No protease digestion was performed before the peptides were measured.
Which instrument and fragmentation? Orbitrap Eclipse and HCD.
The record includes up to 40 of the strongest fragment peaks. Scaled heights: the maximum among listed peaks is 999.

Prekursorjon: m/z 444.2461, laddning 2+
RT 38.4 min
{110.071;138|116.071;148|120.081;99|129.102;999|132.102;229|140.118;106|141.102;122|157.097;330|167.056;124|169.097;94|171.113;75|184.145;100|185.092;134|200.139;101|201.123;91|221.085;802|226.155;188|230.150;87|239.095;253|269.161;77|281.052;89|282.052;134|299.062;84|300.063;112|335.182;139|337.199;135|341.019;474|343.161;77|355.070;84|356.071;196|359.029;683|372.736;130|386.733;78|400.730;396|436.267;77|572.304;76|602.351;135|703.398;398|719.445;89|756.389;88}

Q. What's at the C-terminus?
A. The residue is leucine or isoleucine (L/I).

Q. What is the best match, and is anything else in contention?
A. SPTKLGGDL 85%; else SPTGPSTKI 10%
More than one sequence is compatible with the scan.

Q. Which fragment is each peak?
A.
  132.102 y(1)+
  157.097 a(2)+
  185.092 b(2)+
  343.161 y(4)-H2O+
  400.730 y(8)++
  602.351 y(6)+
  703.398 y(7)+
  756.389 b(8)+

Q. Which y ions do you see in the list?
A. y1, y6, y7 and y8.

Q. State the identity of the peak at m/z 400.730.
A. The ion y(8)++ accounts for m/z 400.730: the last 8 residues (PTKLGGDL), charge 2+.

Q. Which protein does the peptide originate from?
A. RCC1-like G exchanging factor-like protein (RCC1L, Q96I51), residues 272 to 280.